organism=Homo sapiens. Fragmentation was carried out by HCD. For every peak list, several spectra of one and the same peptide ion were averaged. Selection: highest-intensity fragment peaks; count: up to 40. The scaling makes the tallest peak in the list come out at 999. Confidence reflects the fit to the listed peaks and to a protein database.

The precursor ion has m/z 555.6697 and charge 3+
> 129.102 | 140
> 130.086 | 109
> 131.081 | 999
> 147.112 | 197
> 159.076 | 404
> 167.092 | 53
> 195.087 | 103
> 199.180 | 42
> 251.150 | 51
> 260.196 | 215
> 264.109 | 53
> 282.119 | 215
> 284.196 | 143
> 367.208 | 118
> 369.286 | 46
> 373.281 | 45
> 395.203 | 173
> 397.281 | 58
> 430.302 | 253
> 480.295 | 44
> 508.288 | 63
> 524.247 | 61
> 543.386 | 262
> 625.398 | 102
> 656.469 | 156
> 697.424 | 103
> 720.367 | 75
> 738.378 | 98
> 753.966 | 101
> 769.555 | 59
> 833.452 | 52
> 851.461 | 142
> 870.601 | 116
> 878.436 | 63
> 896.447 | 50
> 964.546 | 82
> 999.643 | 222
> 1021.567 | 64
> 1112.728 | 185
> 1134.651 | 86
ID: SALSGHLETLILGLLK
Conf.: near certain
Other possibilities: none in contention
Molecular formula: C76H133N19O22; Residues the ladder does not order: S1-A2, S4-G5
Ions assigned: 131.081 (a2); 159.076 (b2); 543.386 (y5); 430.302 (y4); 999.643 (y9); 260.196 (y2); 282.119 (int SGH); 147.112 (y1); 1112.728 (y10); 395.203 (int LSGH); 656.469 (y6); 284.196 (int ILG); 129.102 (y1-H2O); 870.601 (y8); 130.086 (y1-NH3); 195.087 (int GH); 697.424 (y13++); 625.398 (y11++); 753.966 (y14++); 878.436 (b9-H2O); 769.555 (y7); 397.281 (int LILG); 264.109 (int SGH-H2O); 167.092 (int GH-CO); 251.150 (int HL); 896.447 (b9); 373.281 (y3)